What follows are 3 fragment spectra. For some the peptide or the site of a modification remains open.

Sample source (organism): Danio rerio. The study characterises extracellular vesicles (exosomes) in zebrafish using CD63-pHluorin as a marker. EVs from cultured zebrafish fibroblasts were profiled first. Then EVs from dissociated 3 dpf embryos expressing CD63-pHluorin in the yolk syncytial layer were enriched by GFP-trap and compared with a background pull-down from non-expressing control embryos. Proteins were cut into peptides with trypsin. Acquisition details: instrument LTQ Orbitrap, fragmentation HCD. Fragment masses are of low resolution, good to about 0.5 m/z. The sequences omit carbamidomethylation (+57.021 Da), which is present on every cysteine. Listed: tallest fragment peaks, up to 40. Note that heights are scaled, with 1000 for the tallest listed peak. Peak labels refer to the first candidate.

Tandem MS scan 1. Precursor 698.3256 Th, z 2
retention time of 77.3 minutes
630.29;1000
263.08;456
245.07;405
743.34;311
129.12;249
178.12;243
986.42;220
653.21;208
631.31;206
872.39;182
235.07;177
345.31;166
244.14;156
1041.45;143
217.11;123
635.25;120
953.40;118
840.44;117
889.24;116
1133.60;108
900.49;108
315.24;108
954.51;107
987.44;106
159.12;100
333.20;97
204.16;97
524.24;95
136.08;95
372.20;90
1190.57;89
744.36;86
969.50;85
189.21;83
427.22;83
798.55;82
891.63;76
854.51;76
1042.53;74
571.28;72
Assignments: y2+ = 204.16, y3+ = 333.20, y6+ = 630.29, y7+ = 743.34, y7++ = 372.20, y8+ = 872.39, y9+ = 986.42, y10+ = 1133.60, y11+ = 1190.57, b2+ = 263.08, b4+ = 524.24, b5+ = 653.21, y1-H2O+ = 129.12, y8-H2O+ = 854.51, y9-NH3+ = 969.50, b2-H2O+ = 245.07, b5-H2O+ = 635.25, a1+ = 178.12, a2+ = 235.07, imm. Y = 136.08, y6+ isotope = 631.31, y7+ isotope = 744.36, y9+ isotope = 987.44
Match: [Acetyl]-YGFNELPAEEGK [good, 85%]
Modifications: acetylation on the N-terminus
Formula: C63H90N14O22
Calculated monoisotopic mass: 1394.6354 Da
Matched intensity: 72%
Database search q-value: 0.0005
Organism: Danio rerio
Observed mass: 1394.637 Da

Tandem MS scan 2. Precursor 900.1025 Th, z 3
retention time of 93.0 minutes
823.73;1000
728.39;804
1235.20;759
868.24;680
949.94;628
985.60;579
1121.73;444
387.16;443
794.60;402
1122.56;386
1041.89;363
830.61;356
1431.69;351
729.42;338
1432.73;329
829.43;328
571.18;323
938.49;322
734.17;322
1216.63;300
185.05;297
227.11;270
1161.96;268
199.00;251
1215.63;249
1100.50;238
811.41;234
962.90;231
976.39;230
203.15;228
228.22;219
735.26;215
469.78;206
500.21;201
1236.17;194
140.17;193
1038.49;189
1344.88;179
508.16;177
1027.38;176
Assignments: y6+ = 728.39, y7+ = 829.43, y9++ = 500.21, y10+ = 1100.50, y11+ = 1215.63, y12+ = 1344.88, y13+ = 1431.69, y15++ = 794.60, y16++ = 868.24, y17++ = 949.94, y19++ = 1041.89, y20++ = 1121.73, y22+++ = 823.73, y7-H2O+ = 811.41, a2+ = 203.15, y6+ isotope = 729.42, y13+ isotope = 1432.73
Match: ETPECLAYFGVSES[Formyl]TGLTPEQVKK [fair, 70%]; alternatively ETPECLAYFGVSEST[Formyl]GLTPEQVKK [speculative, 15%]
The peaks do not settle the modification site.
Organism: Danio rerio
Observed mass: 2697.286 Da

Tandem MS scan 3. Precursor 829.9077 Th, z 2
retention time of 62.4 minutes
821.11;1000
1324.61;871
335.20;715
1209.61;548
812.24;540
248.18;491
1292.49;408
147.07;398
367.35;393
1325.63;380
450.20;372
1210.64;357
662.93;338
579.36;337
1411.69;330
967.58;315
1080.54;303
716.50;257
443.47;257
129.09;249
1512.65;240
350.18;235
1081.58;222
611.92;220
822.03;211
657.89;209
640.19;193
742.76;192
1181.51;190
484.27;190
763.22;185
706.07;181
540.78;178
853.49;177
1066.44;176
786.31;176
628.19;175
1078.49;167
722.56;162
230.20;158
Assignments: y1+ = 147.07, y2+ = 248.18, y3+ = 335.20, y4+ = 450.20, y5+ = 579.36, y9+ = 1066.44, y11+ = 1292.49, b3+ = 367.35, b6+ = 722.56, b7+ = 853.49, b8+ = 967.58, b8++ = 484.27, b9+ = 1080.54, b9++ = 540.78, b10+ = 1209.61, b11+ = 1324.61, b11++ = 662.93, b12+ = 1411.69, b13+ = 1512.65, y1-H2O+ = 129.09, y2-H2O+ = 230.20, b3-NH3+ = 350.18, a10+ = 1181.51, precursor-H2O++ = 821.11, b9+ isotope = 1081.58, b10+ isotope = 1210.64, b11+ isotope = 1325.63
Match: PLRPEEMNLEDSTK [firm, 99%]
Modifications: none
Formula: C69H115N19O26S
Calculated monoisotopic mass: 1657.7981 Da
Matched intensity: 77%
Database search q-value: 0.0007
Organism: Danio rerio
Observed mass: 1657.801 Da
Cleavage: one end was not made by the enzyme